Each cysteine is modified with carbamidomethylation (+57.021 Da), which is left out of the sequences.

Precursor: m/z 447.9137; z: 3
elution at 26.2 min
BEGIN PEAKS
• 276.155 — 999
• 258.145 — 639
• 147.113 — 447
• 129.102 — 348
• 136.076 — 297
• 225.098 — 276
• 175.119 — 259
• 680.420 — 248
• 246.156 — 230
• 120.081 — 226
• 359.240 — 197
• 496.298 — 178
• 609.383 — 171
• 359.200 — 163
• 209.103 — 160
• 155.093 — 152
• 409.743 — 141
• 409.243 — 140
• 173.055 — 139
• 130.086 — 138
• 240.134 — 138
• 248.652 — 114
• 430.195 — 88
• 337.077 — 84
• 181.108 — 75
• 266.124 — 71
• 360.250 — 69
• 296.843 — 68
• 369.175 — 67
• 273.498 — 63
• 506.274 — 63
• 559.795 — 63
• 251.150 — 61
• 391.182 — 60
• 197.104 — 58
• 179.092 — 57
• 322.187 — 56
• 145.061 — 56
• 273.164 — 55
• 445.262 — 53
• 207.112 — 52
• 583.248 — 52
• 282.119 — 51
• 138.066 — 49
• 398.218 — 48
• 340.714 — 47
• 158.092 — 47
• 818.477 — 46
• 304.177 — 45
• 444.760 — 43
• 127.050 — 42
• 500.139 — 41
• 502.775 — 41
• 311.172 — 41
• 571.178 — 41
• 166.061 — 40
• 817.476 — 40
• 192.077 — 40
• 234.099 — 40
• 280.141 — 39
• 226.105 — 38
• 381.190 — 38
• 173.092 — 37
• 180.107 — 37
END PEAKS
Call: IKHEIGSAFPSR 90%
Modifications: none; Molecular formula: C60H96N18O17; Mass error: -0.6 ppm; Matched intensity: 10%; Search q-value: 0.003
Peak assignments:
  175.119 y1
  120.081 imm. F
  359.200 y3
  506.274 y4
  158.092 y1-17
  180.107 y3^2+

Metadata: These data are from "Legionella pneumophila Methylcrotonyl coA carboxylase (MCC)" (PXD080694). The study's record names Legionella pneumophila subsp. pneumophila and Legionella pneumophila subsp. pneumophila str. Philadelphia 1. StrepXT affinity purification, SDS-PAGE, gel band excision, digestion, LC-MS/MS on Orbitrap Exploris 240. The proteins were cleaved with trypsin. The measurements were made on Orbitrap Exploris 240.